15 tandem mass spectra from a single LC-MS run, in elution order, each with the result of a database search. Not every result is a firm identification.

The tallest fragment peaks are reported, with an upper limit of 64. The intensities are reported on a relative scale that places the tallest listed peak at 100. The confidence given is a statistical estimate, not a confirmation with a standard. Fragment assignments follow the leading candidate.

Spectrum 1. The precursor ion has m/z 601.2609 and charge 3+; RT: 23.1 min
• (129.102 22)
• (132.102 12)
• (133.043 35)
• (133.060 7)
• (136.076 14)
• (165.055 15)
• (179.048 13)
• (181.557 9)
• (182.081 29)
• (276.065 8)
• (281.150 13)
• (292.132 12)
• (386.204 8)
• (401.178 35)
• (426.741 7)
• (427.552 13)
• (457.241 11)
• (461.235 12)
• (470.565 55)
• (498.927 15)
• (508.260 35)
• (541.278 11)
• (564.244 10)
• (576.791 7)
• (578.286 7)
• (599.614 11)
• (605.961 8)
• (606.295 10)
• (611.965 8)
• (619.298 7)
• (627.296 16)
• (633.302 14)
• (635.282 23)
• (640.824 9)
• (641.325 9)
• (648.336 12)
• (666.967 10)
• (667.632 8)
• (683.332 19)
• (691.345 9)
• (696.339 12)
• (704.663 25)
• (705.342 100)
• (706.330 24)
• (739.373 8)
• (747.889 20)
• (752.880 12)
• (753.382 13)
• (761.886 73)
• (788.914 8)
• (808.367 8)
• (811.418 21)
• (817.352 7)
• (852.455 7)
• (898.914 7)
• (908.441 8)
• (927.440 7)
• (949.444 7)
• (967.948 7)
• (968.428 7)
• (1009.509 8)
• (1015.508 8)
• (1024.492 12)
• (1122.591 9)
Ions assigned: immonium C(cam) 133.04; y(6) 635.28; y(1) 179.05; b(6) 648.34; y(5) 564.24; b(7) 808.37; y(8)-NH3 817.35
Putative peptide: KAAFTEC(+57.02)C(+57.02)QAADKAAC(+57.02)
Match probability: 90%
Competing matches: none close
Calculated monoisotopic mass: 1800.7593 Da
Error: +0.9 ppm
Protein: Albumin (ALB, P02768)
Species: Homo sapiens

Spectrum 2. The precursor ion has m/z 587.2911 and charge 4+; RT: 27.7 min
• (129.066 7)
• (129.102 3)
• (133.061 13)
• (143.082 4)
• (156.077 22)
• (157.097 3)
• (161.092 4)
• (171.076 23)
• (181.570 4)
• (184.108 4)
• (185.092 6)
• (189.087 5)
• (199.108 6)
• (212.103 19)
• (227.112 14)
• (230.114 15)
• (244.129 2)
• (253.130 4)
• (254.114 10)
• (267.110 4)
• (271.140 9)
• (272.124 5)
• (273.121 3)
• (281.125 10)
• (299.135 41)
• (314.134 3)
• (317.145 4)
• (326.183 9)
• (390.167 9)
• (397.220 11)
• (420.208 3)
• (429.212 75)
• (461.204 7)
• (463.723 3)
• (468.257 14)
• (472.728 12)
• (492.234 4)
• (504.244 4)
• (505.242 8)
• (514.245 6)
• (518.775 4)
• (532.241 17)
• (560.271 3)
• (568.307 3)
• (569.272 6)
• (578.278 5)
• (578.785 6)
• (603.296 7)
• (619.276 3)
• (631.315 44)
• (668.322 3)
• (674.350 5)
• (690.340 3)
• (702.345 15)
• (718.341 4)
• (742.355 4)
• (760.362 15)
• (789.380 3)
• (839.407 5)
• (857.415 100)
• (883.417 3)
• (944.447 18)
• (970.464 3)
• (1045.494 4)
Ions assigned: y(1) 133.06; b(6)-H2O 674.35; b(2) 267.11; b(9)++ 518.78; b(10)++ 568.31
Putative peptide: HEKTPVSEKVTKC(+57.02)C(+57.02)TESLVN
Match probability: 60%
Competing matches: none close

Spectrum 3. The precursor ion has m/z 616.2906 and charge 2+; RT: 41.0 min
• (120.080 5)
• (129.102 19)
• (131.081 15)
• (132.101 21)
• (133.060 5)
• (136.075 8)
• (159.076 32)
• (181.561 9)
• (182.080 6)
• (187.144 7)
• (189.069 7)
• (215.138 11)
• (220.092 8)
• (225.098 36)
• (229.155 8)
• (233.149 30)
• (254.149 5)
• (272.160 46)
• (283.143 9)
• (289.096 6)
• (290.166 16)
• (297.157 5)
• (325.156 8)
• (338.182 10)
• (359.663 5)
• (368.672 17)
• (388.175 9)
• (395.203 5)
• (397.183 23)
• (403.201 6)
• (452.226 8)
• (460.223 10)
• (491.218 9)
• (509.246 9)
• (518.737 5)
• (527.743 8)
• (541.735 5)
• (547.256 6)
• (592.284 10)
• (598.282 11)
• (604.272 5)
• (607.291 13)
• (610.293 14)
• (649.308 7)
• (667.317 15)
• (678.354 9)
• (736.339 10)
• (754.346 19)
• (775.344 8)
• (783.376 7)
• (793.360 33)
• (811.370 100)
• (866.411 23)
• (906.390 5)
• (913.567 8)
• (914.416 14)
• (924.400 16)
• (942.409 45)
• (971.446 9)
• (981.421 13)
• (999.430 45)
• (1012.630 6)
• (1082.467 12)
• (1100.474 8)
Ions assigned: b(10) 811.37; y(3)-H2O 272.16; b(12) 999.43; b(11) 942.41; b(2) 225.10; b(10)-H2O 793.36; int(GT) 159.08; y(2) 233.15; b(10)-H2O++ 397.18; y(1) 132.10; b(9) 754.35; b(9)-H2O++ 368.67; b(11)-H2O 924.40; b(8) 667.32; int(GT-CO) 131.08; a(11) 914.42; b(7) 610.29; b(12)-H2O 981.42; parent-H2O++ 607.29; b(13)-H2O 1082.47; y(2)-H2O 215.14; b(7)-H2O 592.28; y(5)-H2O 460.22; b(9)-H2O 736.34; b(3) 338.18; b(6) 509.25; b(12)-H2O++ 491.22; b(13) 1100.47; b(8)-H2O++ 325.16; b(5) 452.23; a(10) 783.38; int(GM) 189.07; b(8)-H2O 649.31; y(6)-H2O 547.26; y(4)-H2O 403.20; b(4) 395.20; b(13)-H2O++ 541.74; y(7)-H2O 604.27
Putative peptide: HSLGGGTGSGMGTL
Match probability: 99%
Competing matches: none close
Calculated monoisotopic mass: 1230.5663 Da
Error: +0.3 ppm

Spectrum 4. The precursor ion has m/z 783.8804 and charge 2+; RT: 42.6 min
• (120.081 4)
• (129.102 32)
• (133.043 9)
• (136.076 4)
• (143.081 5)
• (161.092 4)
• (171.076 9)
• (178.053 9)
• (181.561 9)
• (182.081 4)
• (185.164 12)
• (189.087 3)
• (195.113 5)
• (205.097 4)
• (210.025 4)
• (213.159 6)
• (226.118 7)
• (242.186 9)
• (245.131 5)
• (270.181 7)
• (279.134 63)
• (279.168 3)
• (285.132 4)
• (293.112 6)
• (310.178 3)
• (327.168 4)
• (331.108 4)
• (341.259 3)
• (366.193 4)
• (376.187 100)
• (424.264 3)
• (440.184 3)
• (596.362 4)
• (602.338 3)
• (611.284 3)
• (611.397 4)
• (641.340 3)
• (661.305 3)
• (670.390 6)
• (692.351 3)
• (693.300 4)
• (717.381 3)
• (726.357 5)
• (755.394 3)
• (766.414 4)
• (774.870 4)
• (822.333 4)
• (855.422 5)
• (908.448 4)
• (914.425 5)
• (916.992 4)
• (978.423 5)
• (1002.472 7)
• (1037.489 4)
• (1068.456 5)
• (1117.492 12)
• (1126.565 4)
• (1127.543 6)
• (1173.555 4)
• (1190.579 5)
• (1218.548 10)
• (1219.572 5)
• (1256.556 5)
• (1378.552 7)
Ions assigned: y(3) 376.19; y(2) 279.13; a(2) 185.16; int(ST-H2O) 171.08; a(3) 242.19; b(3) 270.18; b(2) 213.16; int(PP) 195.11; b(11) 1190.58; int(ST-CO) 161.09; y(1) 182.08; y(6) 693.30; parent-NH3++ 774.87; immonium Y 136.08; b(11)-NH3 1173.56; b(6) 611.40; int(ST) 189.09
Putative peptide: IVGVNKM(+15.99)DSTEPPY with an M+1 precursor
Match probability: 99%
Competing matches: none close
Calculated monoisotopic mass: 1564.7443 Da

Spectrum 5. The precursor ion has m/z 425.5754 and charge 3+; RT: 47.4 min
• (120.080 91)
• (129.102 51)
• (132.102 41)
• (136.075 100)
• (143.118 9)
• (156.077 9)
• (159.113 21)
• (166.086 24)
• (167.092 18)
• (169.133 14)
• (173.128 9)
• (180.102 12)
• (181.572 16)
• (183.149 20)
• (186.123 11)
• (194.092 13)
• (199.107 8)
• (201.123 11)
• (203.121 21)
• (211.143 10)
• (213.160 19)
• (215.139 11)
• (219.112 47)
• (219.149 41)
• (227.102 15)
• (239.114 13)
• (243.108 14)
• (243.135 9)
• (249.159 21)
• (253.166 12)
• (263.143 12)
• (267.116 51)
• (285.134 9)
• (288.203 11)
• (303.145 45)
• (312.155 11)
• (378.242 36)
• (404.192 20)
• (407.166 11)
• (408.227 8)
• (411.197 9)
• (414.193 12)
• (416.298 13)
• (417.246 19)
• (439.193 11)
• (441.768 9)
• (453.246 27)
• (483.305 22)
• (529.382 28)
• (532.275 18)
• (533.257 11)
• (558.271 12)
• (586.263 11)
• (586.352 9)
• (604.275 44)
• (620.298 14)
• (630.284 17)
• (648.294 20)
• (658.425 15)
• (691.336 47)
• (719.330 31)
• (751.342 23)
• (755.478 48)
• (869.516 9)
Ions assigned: immonium Y 136.08; y(6) 755.48; y(6)++ 378.24; y(4) 529.38; a(2) 249.16; y(5) 658.43; y(3) 416.30; y(2) 288.20; y(7) 869.52
Putative peptide: YLENPEIKIR
Match probability: 99%
Competing matches: none close
Calculated monoisotopic mass: 1273.7030 Da
Error: +1.0 ppm
Protein: Protein-glutamine gamma-glutamyltransferase 2 (TGM2, P21980)
Species: Homo sapiens

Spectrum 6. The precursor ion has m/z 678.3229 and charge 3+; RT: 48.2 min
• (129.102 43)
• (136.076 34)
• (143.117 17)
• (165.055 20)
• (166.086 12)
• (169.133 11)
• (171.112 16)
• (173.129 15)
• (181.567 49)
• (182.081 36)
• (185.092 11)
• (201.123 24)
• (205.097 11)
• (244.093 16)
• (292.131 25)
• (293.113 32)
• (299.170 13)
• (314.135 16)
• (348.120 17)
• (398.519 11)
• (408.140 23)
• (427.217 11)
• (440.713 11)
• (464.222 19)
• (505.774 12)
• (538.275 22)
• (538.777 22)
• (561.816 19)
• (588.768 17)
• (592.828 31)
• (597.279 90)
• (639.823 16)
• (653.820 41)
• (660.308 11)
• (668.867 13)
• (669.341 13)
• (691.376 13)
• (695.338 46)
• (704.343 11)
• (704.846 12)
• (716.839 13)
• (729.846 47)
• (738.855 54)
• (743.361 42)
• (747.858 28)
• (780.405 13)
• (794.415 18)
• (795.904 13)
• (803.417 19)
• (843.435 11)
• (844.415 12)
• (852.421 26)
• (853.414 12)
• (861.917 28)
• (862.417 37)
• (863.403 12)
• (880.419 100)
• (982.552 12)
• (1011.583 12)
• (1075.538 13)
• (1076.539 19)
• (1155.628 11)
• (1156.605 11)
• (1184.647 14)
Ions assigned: b(7) 880.42; b(10)++ 597.28; b(13)-H2O++ 738.86; b(12)-H2O++ 695.34; b(6) 743.36; b(11)++ 653.82; b(7)-H2O 862.42; y(1) 182.08; immonium Y 136.08; y(2)-NH3 293.11; b(13)++ 747.86; b(15)++ 861.92; a(7) 852.42; y(2)-H2O 292.13; int(SL) 201.12; y(3)-NH3 408.14; b(10)-NH3++ 588.77; int(PTD) 314.14; int(DQ) 244.09; int(SL-CO) 173.13; b(12)++ iso1 704.85; b(12)++ 704.34; int(PTDI) 427.22; b(7)++ 440.71
Putative peptide: RFQSSHHPTDITSLDQY with an M+1 precursor
Match probability: 99%
Competing matches: none close
Calculated monoisotopic mass: 2030.9446 Da
Protein: Endoplasmin (HSP90B1, P14625)
Species: Homo sapiens

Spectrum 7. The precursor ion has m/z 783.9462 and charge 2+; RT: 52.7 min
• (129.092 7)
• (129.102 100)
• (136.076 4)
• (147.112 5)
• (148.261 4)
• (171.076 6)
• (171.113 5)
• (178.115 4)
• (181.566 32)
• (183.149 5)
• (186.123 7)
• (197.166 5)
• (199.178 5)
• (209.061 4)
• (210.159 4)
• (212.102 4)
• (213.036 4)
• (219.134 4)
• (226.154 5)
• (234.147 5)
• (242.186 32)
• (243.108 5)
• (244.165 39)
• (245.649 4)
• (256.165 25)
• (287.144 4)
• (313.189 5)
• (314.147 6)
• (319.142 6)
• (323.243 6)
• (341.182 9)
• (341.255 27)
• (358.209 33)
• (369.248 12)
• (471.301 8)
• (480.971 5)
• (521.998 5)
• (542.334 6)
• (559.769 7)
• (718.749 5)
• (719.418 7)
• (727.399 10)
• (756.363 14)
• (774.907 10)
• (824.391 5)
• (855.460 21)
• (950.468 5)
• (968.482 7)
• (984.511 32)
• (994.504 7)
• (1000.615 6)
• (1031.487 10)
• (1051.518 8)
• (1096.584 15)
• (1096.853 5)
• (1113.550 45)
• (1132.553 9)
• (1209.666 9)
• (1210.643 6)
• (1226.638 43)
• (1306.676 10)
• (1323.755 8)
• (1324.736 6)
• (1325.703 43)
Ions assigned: y(1)-H2O 129.10; y(10) 1113.55; y(11) 1226.64; y(12) 1325.70; y(2) 244.17; y(3) 358.21; y(9) 984.51; b(2) 242.19; b(3) 341.26; y(8) 855.46; b(10) 1096.58; y(13)++ 727.40; y(3)-NH3 341.18; b(11) 1209.67; y(5) 542.33; int(ANQ) 314.15; b(3)-H2O 323.24; y(2)-H2O 226.15; int(NQ) 243.11; y(1) 147.11; int(NP) 212.10
Putative peptide: IKVLEEANQAINPK
Match probability: 99%
Competing matches: none close
Calculated monoisotopic mass: 1565.8777 Da
Error: +0.1 ppm
Protein: Probable ATP-dependent RNA helicase DDX17 (DDX17, Q92841)
Species: Homo sapiens

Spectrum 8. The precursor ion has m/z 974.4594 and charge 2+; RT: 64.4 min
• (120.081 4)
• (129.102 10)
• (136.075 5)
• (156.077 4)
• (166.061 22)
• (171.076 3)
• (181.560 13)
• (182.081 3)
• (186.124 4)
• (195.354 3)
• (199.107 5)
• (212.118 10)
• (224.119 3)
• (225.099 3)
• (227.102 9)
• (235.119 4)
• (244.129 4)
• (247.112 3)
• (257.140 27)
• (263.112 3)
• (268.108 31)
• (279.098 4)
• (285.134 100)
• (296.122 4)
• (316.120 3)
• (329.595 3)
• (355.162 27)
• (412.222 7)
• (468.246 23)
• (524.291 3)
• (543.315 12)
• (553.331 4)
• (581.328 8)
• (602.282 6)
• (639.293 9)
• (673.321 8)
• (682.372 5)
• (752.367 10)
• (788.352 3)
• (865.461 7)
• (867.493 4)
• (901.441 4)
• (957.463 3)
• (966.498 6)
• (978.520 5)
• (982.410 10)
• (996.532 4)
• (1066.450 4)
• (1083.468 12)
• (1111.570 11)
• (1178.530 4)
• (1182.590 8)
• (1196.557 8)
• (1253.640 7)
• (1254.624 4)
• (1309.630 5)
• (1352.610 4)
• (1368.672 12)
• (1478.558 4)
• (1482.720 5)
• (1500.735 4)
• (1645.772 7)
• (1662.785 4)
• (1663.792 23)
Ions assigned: b(2) 285.13; int(PEQ) 355.16; a(2) 257.14; y(15) 1663.79; int(PEQL) 468.25; y(10) 1083.47; y(9) 982.41; b(6) 752.37; b(5) 639.29; int(PE) 227.10; int(PEQLI) 581.33; y(11) 1196.56; b(7) 865.46; y(15)-H2O 1645.77; b(8) 966.50; int(PE-CO) 199.11; immonium Y 136.08; y(12) 1309.63; y(11)-H2O 1178.53; immonium F 120.08; int(GK) 186.12; y(2)-NH3 279.10; y(10)-NH3 1066.45; y(2) 296.12; int(HP) 235.12; y(1) 182.08
Putative peptide: FHPEQLITGKEDAAN(+0.98)NY
Match probability: 65%
Competing matches: FHPEQLITGKEDAANN(+0.98)Y (confidence 15%)
Localization is not certain.

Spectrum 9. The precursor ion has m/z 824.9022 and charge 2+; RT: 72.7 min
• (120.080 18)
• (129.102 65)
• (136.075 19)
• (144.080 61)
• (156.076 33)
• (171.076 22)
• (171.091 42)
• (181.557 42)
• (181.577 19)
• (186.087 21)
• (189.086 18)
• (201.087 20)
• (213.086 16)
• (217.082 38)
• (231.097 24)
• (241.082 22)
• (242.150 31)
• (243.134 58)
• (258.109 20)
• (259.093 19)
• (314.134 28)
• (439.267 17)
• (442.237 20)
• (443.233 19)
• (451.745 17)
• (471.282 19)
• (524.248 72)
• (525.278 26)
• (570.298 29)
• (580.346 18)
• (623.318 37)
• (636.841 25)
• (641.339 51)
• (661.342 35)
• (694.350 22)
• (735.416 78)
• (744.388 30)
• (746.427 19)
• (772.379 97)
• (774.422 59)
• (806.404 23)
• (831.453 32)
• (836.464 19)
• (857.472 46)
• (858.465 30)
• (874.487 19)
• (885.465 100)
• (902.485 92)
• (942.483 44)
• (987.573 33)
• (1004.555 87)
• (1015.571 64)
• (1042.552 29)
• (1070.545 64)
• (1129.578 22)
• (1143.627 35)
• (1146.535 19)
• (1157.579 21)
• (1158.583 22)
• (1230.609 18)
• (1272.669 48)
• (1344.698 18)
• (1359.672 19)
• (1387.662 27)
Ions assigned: b(8) 885.47; b(7) 772.38; b(10) 1070.55; y(2)-H2O 243.13; b(6) 641.34; a(8) 857.47; b(9) 942.48; b(6)-H2O 623.32; a(7) 744.39; a(10) 1042.55; b(5) 570.30; b(13) 1387.66; b(11) iso1 1158.58; a(11) 1129.58; b(11) 1157.58; b(4) 442.24; a(13) 1359.67; b(8)++ 443.23
Putative peptide: RGEVQAMLGQSTEEL with an M+1 precursor
Match probability: 99%
Competing matches: none close
Calculated monoisotopic mass: 1646.7934 Da
Protein: Apolipoprotein E (APOE, P02649)
Species: Homo sapiens

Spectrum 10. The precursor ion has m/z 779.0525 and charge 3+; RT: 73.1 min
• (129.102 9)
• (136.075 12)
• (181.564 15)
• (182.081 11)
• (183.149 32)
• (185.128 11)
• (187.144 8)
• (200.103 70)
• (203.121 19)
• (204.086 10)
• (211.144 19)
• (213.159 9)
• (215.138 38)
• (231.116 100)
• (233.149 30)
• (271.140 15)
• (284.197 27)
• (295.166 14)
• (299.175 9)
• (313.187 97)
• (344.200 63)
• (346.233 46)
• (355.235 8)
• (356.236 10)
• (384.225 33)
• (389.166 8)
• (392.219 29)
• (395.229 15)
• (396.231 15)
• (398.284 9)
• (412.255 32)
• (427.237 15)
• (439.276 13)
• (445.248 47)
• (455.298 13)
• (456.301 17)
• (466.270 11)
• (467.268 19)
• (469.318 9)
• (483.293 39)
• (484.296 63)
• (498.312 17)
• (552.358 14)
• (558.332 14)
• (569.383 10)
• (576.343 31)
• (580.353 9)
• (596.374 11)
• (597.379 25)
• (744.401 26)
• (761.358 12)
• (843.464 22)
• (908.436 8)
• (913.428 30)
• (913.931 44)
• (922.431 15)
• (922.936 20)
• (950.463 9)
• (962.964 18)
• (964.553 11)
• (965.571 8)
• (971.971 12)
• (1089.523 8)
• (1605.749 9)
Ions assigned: b(19)-NH3++ 913.93; b(19)-H2O++ 913.43; y(3) 392.22; b(8) 744.40; b(9) 843.46; b(19)++ iso1 922.94; b(20)-H2O++ 962.96; b(19)++ 922.43; y(2) 295.17; b(20)++ 971.97; immonium Y 136.08; y(1) 182.08; b(17) 1605.75; b(11) 1089.52
Putative peptide: ASGRTTGIVMDSGDGVTHTVPIY with an M+1 precursor
Match probability: 90%
Competing matches: none close
Calculated monoisotopic mass: 2333.1322 Da

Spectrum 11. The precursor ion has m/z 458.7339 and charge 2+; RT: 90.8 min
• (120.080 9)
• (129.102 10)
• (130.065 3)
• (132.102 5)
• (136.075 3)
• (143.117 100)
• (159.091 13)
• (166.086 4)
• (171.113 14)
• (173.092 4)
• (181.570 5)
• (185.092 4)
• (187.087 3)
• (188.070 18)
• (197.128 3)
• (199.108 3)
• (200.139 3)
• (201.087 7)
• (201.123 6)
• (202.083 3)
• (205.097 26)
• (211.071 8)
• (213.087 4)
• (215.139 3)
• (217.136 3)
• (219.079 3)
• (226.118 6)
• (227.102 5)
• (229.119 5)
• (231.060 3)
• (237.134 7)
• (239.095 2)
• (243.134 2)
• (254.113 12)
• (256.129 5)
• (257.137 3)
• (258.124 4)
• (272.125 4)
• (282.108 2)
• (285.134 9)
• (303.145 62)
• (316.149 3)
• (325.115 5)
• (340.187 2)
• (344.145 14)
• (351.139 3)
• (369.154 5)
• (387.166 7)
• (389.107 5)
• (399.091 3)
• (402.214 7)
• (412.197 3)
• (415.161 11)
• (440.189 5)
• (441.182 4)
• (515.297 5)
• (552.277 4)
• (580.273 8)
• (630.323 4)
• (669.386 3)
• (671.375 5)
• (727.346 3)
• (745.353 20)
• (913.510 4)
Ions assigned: a(2) 143.12; y(2) 303.15; y(6) 745.35; b(2) 171.11; int(IDD) 344.15; y(2)-H2O 285.13; immonium F 120.08; int(VH) 237.13; y(3) 402.21; int(ID-CO) 201.12; int(ID) 229.12; y(4) 515.30; y(1) 166.09; y(5) 630.32; int(DD) 231.06; y(6)-H2O 727.35
Putative peptide: GIDDLVHF with an M+1 precursor
Match probability: 99%
Competing matches: none close
Calculated monoisotopic mass: 914.4498 Da
Protein: ATP-dependent RNA helicase DHX15 (DHX15, O43143)
Species: Homo sapiens

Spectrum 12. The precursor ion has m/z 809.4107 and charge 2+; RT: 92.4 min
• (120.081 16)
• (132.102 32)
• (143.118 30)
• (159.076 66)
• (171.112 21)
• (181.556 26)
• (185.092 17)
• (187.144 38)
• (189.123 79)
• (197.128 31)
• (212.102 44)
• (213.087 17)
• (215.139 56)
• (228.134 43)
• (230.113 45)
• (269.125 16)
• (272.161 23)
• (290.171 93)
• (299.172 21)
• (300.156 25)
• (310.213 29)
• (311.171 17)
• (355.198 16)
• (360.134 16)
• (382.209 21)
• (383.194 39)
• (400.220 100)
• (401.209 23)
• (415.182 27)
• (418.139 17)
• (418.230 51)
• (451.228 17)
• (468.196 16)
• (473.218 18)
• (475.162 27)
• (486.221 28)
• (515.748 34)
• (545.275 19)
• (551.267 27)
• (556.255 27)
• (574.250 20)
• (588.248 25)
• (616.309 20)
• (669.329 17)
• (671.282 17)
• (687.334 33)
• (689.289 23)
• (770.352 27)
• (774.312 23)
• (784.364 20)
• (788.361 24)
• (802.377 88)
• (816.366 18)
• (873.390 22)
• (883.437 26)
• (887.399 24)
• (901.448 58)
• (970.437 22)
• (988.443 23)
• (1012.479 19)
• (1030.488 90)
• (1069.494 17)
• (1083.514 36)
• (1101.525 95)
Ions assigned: y(4)-H2O 400.22; b(11) 1101.53; y(3) 290.17; b(10) 1030.49; b(8) 802.38; y(2) 189.12; int(TG) 159.08; b(9) 901.45; b(2) 215.14; y(4) 418.23; int(QT) 230.11; int(QT-H2O) 212.10; int(VQ) 228.13; a(2) 187.14; b(11)-H2O 1083.51; y(1) 132.10; b(2)-H2O 197.13; b(3)-H2O 310.21; int(ADVE) 415.18; b(9)-H2O 883.44; int(VEA) 300.16; y(3)-H2O 272.16; int(AVQ) 299.17; y(2)-H2O 171.11; b(8)-H2O 784.36; b(6) 616.31; b(10)-H2O 1012.48; b(5) 545.28; int(C(+57.02)AAD) 418.14; int(GC(+57.02)AA) 360.13
Putative peptide: ITLGC(+57.02)AADVEAVQTGL
Match probability: 99%
Competing matches: none close
Calculated monoisotopic mass: 1616.8080 Da
Error: -0.7 ppm
Protein: 2',3'-cyclic-nucleotide 3'-phosphodiesterase (CNP, P09543)
Species: Homo sapiens

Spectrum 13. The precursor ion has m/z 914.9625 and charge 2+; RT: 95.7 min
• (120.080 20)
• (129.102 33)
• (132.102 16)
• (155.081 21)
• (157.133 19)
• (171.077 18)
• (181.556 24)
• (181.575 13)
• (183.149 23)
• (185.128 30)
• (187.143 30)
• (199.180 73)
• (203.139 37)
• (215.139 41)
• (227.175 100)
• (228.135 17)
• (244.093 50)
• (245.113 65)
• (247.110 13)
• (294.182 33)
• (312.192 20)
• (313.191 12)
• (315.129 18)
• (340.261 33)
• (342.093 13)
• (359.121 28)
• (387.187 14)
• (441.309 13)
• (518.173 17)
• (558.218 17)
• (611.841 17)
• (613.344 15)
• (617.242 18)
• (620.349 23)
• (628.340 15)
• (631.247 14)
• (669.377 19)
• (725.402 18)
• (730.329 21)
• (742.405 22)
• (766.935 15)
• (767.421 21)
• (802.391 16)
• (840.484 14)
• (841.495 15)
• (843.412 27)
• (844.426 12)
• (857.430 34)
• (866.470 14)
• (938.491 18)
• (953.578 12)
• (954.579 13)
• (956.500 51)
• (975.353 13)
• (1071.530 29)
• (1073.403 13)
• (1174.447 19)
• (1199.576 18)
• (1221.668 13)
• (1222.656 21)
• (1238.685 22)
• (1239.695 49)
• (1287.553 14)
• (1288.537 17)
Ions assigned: b(2) 227.18; a(2) 199.18; b(9) 956.50; y(2) 203.14; b(8) 857.43; b(3) 340.26; y(2)-H2O 185.13; b(10) 1071.53; int(DQD) 359.12; b(7) 742.41; b(11) 1199.58; int(DQA) 315.13; b(9)-H2O 938.49; y(1) 132.10; b(6) 613.34; int(ITGD) 387.19; b(4) 441.31; int(QAL) 313.19
Putative peptide: IIITGDEDVDQDQALAL
Match probability: 99%
Competing matches: none close
Calculated monoisotopic mass: 1827.9102 Da
Error: +0.1 ppm
Protein: Band 4.1-like protein 1 (EPB41L1, Q9H4G0)
Species: Homo sapiens

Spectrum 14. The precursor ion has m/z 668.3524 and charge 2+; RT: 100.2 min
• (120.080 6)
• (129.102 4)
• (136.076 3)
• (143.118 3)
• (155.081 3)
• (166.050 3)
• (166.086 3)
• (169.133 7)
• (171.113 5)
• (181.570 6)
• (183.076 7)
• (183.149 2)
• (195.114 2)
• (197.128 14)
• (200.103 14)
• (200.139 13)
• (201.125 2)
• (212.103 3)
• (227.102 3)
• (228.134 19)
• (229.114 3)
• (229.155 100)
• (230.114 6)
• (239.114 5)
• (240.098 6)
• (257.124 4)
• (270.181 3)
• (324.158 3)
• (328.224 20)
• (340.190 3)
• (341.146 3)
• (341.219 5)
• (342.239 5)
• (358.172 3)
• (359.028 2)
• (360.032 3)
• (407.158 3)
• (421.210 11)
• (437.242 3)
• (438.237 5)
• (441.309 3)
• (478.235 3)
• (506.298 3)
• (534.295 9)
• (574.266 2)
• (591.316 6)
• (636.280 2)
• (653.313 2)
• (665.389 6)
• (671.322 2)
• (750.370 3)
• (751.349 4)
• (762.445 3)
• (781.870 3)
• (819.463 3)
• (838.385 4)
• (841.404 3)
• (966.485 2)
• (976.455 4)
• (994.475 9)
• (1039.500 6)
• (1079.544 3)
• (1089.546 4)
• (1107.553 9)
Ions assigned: y(2) 229.16; int(PPPE) 421.21; b(10) 994.48; int(PPPEL) 534.30; b(11) 1107.55; y(6) 665.39; b(2) 171.11; y(3) 342.24; b(11)-H2O 1089.55; b(10)-H2O 976.46; b(8)-H2O 750.37; y(7) 762.45; int(PPEL) 437.24; b(3) 270.18; a(2) 143.12; y(8) 819.46; int(PPE) 324.16; int(PEL) 340.19; b(7) 671.32; b(7)-H2O 653.31; b(6) 574.27
Putative peptide: GLVSC(+57.02)GPPPELPL
Match probability: 99%
Competing matches: none close
Calculated monoisotopic mass: 1334.6904 Da
Error: -0.1 ppm
Protein: Brevican core protein (BCAN, Q96GW7)
Species: Homo sapiens

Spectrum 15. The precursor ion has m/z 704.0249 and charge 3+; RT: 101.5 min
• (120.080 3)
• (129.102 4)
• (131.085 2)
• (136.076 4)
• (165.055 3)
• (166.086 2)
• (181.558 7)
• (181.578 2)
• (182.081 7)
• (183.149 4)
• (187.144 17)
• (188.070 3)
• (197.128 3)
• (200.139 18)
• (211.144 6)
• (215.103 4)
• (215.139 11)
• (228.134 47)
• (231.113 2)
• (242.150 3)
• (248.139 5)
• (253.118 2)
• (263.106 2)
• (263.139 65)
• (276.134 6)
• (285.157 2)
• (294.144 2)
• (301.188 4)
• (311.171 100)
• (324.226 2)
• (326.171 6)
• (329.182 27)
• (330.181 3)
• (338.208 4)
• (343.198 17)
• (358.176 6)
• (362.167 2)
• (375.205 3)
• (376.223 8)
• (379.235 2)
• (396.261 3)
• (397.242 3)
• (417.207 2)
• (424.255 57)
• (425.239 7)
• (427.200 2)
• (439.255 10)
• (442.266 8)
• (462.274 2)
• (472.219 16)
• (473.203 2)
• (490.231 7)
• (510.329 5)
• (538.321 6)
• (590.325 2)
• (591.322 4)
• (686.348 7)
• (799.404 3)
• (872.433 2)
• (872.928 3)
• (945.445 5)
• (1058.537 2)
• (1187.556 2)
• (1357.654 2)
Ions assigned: b(6) 686.35; y(1) 182.08; b(8) 945.45; immonium Y 136.08; b(14)-NH3++ 799.40; b(15)++ iso1 872.93; y(2) 253.12; b(15)++ 872.43; b(4)-NH3 427.20; b(10) 1187.56; b(9) 1058.54
Putative peptide: ARTDLEMQIEGLKEELAY with an M+1 precursor
Match probability: 90%
Competing matches: none close
Calculated monoisotopic mass: 2108.0460 Da

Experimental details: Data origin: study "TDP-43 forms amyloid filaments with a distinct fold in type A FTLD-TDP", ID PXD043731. The sample under study is from Homo sapiens. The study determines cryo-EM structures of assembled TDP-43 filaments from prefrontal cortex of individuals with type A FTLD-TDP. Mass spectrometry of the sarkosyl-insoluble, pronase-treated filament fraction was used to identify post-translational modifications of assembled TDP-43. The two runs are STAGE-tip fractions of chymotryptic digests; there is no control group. Proteins were proteolysed with chymotrypsin. Fragmentation: HCD; instrument: Orbitrap Eclipse.